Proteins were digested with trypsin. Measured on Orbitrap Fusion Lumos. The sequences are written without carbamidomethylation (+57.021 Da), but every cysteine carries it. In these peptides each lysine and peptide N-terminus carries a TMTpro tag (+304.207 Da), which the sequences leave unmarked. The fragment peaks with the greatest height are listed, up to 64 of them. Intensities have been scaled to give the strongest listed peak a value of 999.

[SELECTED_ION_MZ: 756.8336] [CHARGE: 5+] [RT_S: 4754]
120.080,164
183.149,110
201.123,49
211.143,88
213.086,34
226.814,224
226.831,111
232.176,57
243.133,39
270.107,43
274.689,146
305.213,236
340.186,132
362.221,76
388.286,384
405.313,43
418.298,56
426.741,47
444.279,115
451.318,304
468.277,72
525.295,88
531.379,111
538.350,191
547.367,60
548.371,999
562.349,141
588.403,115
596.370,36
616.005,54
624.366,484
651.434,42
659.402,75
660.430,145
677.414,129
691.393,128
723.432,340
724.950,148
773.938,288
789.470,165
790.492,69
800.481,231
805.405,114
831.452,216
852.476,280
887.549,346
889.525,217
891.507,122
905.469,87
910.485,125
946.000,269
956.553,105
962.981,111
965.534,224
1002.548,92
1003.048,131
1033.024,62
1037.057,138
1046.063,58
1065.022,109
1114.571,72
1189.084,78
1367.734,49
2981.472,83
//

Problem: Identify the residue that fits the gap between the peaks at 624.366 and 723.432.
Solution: The gap is 99.066, which matches valine (V), residue mass 99.068.

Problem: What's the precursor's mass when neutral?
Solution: The m/z less the proton mass (1.00728), all multiplied by 5, is 3779.132 Da.

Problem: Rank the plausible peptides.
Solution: YGVVEFDKNGTAISLEEKPLEPK
How sure: 99%
Close rivals: none

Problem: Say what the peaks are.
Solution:
  548.37 y2
  624.37 b3
  887.55 y5
  723.43 b4
  451.32 y1
  773.94 b8++
  852.48 b5
  305.21 intact tag
  889.53 y10++
  789.47 y8++
  120.08 imm. F
  724.95 y7++
  274.69 y2++
  660.43 y6++
  562.35 int. EK
  1037.06 b14-NH3++
  340.19 int. PLE
  677.41 y3
  691.39 int. EEK
  444.28 y5++
  183.15 int. PL-CO
  525.30 b2
  211.14 int. PL
  659.40 y3-H2O
  468.28 b1
  1114.57 b7
  790.49 y4
  201.12 int. IS
  243.13 int. LE
  596.37 a3

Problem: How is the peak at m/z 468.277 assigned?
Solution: Ion b1 is the peak at m/z 468.277: the first residue (Y), charge 1+.

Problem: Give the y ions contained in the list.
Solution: y1, y2, y3, y4, y5, y6, y7, y8 and y10.